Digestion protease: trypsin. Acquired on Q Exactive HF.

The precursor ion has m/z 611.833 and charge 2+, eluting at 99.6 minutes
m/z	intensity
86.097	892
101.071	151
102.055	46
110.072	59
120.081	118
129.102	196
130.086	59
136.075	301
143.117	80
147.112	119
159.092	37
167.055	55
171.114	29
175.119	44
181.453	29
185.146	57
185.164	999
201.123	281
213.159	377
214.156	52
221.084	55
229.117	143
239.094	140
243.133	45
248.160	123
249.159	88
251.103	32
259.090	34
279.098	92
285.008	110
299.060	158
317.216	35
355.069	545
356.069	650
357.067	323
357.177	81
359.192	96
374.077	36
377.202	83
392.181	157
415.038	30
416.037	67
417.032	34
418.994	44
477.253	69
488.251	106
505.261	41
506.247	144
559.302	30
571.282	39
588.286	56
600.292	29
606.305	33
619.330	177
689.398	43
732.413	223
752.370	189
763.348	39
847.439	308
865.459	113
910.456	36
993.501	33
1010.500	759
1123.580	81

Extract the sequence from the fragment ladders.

Precursor m/z 611.833, charge 2+, neutral mass 1221.651 Da.

y ladder from the C-terminus, baseline water + proton = 19.018:
y1 147.112: +128.094 = K
y2 248.160: +101.048 = T
y3 377.202: +129.042 = E
y4 506.247: +129.045 = E
y5 619.330: +113.083 = L/I
y6 732.413: +113.083 = L/I
y7 847.439: +115.026 = D
y8 1010.500: +163.061 = Y
y9 1123.580: +113.080 = L/I
MH+ exceeds the last y ion by 99.08, corresponding to V

Sequence matched: VLYDLLEETK (theoretical mass 1221.649 Da). Telling L from I takes more than these masses.

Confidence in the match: firm, 99%
Explained peaks:
86.097	immonium L/I
102.055	immonium E
129.102	y1-H2O
130.086	y1-NH3
136.075	immonium Y
147.112	y1
185.164	a2
201.123	internal DL-CO
213.159	b2
229.117	internal DL
243.133	internal LE
248.160	y2
251.103	internal YD-CO
259.090	internal EE
279.098	internal YD
359.192	y3-H2O
377.202	y3
392.181	internal LYD
505.261	internal LYDL
506.247	y4
619.330	y5
732.413	y6
847.439	y7
1010.500	y8
1123.580	y9